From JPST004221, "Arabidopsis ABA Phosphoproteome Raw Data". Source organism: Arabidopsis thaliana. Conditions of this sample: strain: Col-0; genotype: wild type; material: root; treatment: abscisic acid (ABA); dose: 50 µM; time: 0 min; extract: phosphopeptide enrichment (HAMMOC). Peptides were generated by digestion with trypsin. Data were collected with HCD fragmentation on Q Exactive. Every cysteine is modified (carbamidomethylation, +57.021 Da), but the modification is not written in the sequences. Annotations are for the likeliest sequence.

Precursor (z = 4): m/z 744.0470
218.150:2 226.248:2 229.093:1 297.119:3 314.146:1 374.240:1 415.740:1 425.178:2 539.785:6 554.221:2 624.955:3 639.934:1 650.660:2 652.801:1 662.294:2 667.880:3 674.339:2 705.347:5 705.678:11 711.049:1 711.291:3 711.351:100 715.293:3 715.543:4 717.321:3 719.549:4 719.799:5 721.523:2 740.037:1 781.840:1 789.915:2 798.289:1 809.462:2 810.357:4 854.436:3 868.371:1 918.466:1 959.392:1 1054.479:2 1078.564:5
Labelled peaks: 218.150 = y2, 415.740 = y7^2, 652.801 = y11^2, 717.321 = y12^2, 781.840 = y13^2, 810.357 = y14^2, 229.093 = b2, 959.392 = y17-H3PO4^2, 719.549 = parent-H3PO4^4, 719.799 = parent-H3PO4^4 M+1
Ranking:
* NNNEKGDDANS[+79.9663]DGEEDEDDLRVDEAK (0.90)
Modifications: phosphorylation on S11 | Chemical formula: C111H174N35O59P | Mass error: +5.4 ppm | Intensity explained: 12% | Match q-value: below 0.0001 | Precursor neutral mass: 2972.159 Da | Order not shown by the fragments: N3-D12, D16-D19, L20-E24, A25-K26